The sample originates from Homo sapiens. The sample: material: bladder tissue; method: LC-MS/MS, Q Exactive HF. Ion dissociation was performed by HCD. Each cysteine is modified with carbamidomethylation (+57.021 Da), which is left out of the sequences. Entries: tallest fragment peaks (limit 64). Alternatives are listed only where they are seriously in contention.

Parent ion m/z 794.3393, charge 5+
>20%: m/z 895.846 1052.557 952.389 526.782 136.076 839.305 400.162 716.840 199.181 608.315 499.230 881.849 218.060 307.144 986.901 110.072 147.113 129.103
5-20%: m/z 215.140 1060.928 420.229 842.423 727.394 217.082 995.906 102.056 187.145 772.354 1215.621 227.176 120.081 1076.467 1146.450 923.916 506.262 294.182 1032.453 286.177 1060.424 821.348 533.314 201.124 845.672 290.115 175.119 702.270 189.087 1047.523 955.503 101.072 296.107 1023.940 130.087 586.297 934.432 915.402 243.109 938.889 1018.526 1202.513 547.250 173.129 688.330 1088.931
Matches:
* FHVHCYRCEDCGGLLSEGDNQ[+0.9840]GCYPLDGHILCK: uncertain
* FHVHCYRCEDCGGLLSEGDN[+0.9840]QGCYPLDGHILCK: uncertain
* FHVHCYRCEDCGGLLSEGDNQGCYPLDGHILCK picked at isotope +1: outside chance
Measured neutral mass: 3966.660 Da
Marked peaks (first sequence): y1 = 147.113, y2 = 307.144, y3 = 420.229, y4 = 533.314, y6 = 727.394, y7 = 842.423, y8 = 955.503, y9 = 1052.557, y9++ = 526.782, y10 = 1215.621, y10++ = 608.315, y11++ = 688.330, y12++ = 716.840, y18++ = 1032.453, y1-H2O = 129.103, y1-NH3 = 130.087, y2-NH3 = 290.115, y13-H2O++ = 772.354, y16-H2O++ = 915.402, y18-NH3++ = 1023.940, internal-LS-CO = 173.129, internal-SE-CO = 189.087, internal-LL-CO = 199.181, internal-LS = 201.124, internal-SE = 217.082, internal-CG = 218.060, internal-LL = 227.176, imm(E) = 102.056, imm(H) = 110.072, imm(F) = 120.081, imm(Y) = 136.076